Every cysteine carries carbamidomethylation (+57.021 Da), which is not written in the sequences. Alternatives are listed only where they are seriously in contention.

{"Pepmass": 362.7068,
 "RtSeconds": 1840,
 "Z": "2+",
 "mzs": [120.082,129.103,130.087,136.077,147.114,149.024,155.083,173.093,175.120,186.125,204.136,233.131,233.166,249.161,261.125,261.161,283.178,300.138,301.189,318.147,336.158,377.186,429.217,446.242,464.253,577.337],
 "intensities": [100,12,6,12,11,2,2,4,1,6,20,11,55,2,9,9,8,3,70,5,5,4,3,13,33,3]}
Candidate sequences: {"FLYPGK": "99%"}
PTMs: none; Cleavages seen: 5 of 5; Protein match: General transcription factor IIH subunit 3 (GTF2H3, Q13889); Residues: 69-74; Protein's organism: Homo sapiens; Precursor neutral mass: 723.399 Da; Order taken from the database: none
Peak assignments: 120.082 is immonium F, 129.103 is y1-H2O, 130.087 is y1-NH3, 136.077 is immonium Y, 147.114 is y1, 155.083 is int. PG, 186.125 is y2-H2O, 204.136 is y2, 233.131 is int. YP-CO, 233.166 is a2, 261.125 is int. YP, 261.161 is b2, 283.178 is y3-H2O, 301.189 is y3, 318.147 is int. YPG, 446.242 is y4-H2O, 464.253 is y4, 577.337 is y5

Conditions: Sample species: Homo sapiens. Proteins were subjected to digestion with trypsin. Which fragmentation method? HCD.